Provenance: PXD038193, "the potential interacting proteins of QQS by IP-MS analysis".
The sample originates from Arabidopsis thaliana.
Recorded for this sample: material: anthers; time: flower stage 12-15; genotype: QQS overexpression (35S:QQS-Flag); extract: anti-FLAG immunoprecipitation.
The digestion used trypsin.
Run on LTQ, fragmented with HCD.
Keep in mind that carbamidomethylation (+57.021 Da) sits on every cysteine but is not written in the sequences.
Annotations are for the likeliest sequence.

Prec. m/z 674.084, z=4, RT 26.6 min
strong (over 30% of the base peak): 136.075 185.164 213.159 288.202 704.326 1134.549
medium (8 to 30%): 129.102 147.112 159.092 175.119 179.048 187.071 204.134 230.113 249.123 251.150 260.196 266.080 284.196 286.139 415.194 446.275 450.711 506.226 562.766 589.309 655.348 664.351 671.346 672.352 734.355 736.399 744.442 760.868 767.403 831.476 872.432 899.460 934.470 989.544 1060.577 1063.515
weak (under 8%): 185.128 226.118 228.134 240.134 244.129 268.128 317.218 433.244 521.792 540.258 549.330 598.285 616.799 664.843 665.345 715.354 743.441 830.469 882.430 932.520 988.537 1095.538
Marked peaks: 147.112 is y1 +K, 562.766 is y10^2, 598.285 is y11^2 +A, 704.326 is y13^2 +PD, 760.868 is y14^2 +I, 882.430 is y17^2 +GSV, 185.128 is b2 +IA, 767.403 is b8, 129.102 is y1-H2O, 136.075 is Y immonium
Best hit: IAKPDNAGYGSVIPDAHDAESHSLTK (90%)
Modifications: none; Molecular formula: C116H181N33O41; Theoretical neutral mass: 2692.3093 Da; Share of listed intensity explained: 18%; Peptide ends: one end was not made by the enzyme; Order not fixed by the main ion series: I1-A2, K3-G8, G10-V12, P14-D15, H17-T25